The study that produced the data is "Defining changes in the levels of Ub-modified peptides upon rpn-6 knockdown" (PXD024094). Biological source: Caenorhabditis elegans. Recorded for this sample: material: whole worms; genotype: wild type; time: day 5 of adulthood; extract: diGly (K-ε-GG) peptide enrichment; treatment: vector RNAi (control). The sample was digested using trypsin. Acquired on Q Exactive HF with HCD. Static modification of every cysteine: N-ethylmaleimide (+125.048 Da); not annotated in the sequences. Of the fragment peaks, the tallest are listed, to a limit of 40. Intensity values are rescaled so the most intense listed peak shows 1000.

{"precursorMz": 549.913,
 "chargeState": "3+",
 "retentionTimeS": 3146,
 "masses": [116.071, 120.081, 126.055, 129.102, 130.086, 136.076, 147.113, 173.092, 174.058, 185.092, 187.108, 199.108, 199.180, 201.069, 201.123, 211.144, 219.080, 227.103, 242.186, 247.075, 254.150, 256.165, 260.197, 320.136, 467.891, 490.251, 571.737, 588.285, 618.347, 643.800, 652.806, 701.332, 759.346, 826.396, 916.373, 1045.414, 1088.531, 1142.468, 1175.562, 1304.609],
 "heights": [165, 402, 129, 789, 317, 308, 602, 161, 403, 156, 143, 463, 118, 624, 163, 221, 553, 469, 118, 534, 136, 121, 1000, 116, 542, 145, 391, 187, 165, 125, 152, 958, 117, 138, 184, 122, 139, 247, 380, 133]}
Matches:
1. MDPESCELKDDLK	very strong
Mods: only the fixed ones | Chemical formula: C68H110N16O27S2 | Share of listed intensity explained: 63% | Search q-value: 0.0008 | Protein match: Eukaryotic translation initiation factor 5A-1 (iff-1, P34563) | Location: 106-118 | Measured neutral mass: 1646.717 Da
What each peak is: 129.102 = y1-H2O, 130.086 = y1-NH3, 147.113 = y1, 199.108 = PE-CO internal, 219.080 = a2, 227.103 = PE internal, 242.186 = y2-H2O, 247.075 = b2, 260.197 = y2, 467.891 = y11^3, 490.251 = y4, 588.285 = y9^2, 618.347 = y5, 643.800 = y10-H2O^2, 652.806 = y10^2, 701.332 = y11^2, 1088.531 = y8, 1175.562 = y9, 1304.609 = y10